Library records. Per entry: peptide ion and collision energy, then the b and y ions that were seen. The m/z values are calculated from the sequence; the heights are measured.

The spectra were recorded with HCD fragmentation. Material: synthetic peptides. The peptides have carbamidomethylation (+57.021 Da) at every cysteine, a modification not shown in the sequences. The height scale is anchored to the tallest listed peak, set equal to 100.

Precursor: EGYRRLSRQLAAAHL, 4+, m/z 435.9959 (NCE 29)
(132.1019,22) y1
(187.0713,2) b2
(269.1608,7) y2
(331.6721,2) b5++
(340.1895,5) b8+++
(340.1979,5) y3
(382.8757,1) b9+++
(411.2350,7) y4
(412.5826,2) y11+++
(444.2495,4) b11+++
(467.9285,20) b12+++
(482.2722,41) y5
(483.7776,2) y9++
(491.6075,100) b13+++
(509.7807,2) b8++
(537.2938,32) b14+++
(630.3520,1) b10++
(665.8705,1) b11++
(723.4148,6) y7
(736.9077,25) b13++

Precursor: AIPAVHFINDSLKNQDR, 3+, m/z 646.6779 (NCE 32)
(175.1190,100) y1
(185.1284,24) b2
(387.2169,8) y6++
(430.7329,18) y7++
(532.2474,28) y4
(545.2678,14) y9++
(601.8098,24) y10++
(660.3423,32) y5
(675.3441,48) y11++
(743.8735,85) y12++
(773.4265,21) y6
(793.4077,27) y13++
(828.9263,15) y14++
(860.4584,15) y7
(877.4526,76) y15++
(882.4574,8) b16++
(1089.5283,16) y9
(1202.6124,18) y10
(1349.6808,14) y11

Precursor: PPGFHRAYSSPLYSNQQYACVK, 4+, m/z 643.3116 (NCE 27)
(136.0755,41) Y immonium
(147.1128,8) y1
(246.1812,4) y2
(406.2119,12) y3
(448.7184,3) y7++
(477.2490,26) y4
(520.9246,6) b14+++
(549.2559,2) y9++
(550.7672,15) b10++
(599.2936,6) b11++
(601.6251,8) b16+++
(640.3123,45) y5
(644.3113,85) b17+++
(655.8356,100) b12++
(737.3673,49) b13++
(768.3709,24) y6
(780.8834,20) b14++
(837.9048,20) b15++
(896.4294,6) y7
(901.9341,11) b16++
(965.9634,6) b17++
(1010.4724,4) y8
(1097.5044,4) y9

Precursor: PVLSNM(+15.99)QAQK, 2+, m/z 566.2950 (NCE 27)
(147.1128,9) y1
(197.1284,88) b2
(275.1714,6) y2
(310.2125,24) b3
(346.2085,6) y3
(397.2445,6) b4
(411.6924,1) y7++
(468.2344,13) y8++
(474.2671,3) y4
(511.2875,2) b5
(517.7686,5) y9++
(621.3025,5) y5
(658.3229,1) b6
(735.3454,13) y6
(786.3815,4) b7
(822.3774,55) y7
(857.4186,4) b8
(935.4615,100) y8
(985.4772,4) b9
(1034.5299,14) y9